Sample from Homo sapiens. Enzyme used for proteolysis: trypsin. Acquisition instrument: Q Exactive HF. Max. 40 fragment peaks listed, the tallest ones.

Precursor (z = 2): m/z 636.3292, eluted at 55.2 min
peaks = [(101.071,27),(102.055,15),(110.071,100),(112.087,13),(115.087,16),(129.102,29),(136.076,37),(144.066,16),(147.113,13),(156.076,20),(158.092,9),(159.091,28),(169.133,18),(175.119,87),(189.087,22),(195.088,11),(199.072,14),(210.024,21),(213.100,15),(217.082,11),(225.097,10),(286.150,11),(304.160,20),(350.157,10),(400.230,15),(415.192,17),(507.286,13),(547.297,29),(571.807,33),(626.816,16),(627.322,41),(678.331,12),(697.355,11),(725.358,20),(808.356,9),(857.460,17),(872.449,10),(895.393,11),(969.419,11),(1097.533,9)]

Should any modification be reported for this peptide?
No reportable modification.

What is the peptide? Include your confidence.
1) EERGPGVPFQR (confidence 0.99)

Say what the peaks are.
101.071 immonium Q, 102.055 a1, 112.087 immonium R-NH3, 158.092 y1-NH3, 175.119 y1, 286.150 y2-NH3, 415.192 b3, 507.286 y9++, 547.297 y4, 571.807 y10++, 627.322 precursor-H2O++, 725.358 b7, 857.460 y8, 1097.533 b10